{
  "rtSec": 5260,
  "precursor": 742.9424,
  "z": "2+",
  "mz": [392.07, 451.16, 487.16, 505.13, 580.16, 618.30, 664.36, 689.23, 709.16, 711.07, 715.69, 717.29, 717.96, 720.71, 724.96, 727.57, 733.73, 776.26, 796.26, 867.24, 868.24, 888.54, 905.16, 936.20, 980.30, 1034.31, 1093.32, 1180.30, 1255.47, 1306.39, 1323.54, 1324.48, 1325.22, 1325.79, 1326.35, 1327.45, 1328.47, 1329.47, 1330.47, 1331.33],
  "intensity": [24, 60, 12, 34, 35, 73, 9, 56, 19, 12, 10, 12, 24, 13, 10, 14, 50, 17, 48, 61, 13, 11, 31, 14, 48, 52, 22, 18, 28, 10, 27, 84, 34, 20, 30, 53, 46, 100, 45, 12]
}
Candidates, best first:
1. (tmtpro)-SLLASEEK(tmtpro) | almost certain
Modifications: a TMTpro tag on the N-terminus and a TMTpro tag on K8 | Formula: C53[13C]14H115N11[15N]4O21 | Calculated mass: 1483.8743 Da | Precursor error: -2.7 ppm | Precursor neutral mass: 1483.870 Da | Specificity: one end was not made by the enzyme
Marked peaks:
451.16,y(1)
580.16,y(2)
709.16,y(3)
796.26,y(4)
867.24,y(5)
980.30,y(6)
1093.32,y(7)
392.07,b(1)
505.13,b(2)
618.30,b(3)
689.23,b(4)
776.26,b(5)
1034.31,b(7)
487.16,b(2)-H2O
733.73,p-H2O²⁺
868.24,y(5) M+1

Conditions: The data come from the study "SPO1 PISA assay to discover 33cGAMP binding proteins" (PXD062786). The sample derives from Bacillus phage SPO1. Conditions of this sample: material: phage-infected cell lysate; extract: soluble protein after heat treatment (PISA); multiplexed conditions: buffer control, 3′3′-cGAMP 200 µM, 3′3′-cGG 200 µM; heat gradient 48–58 °C. Cleaved with trypsin. Fragmentation by CID; spectra measured on Orbitrap Eclipse. Fragments were measured at unit resolution, so match them within 0.5 m/z.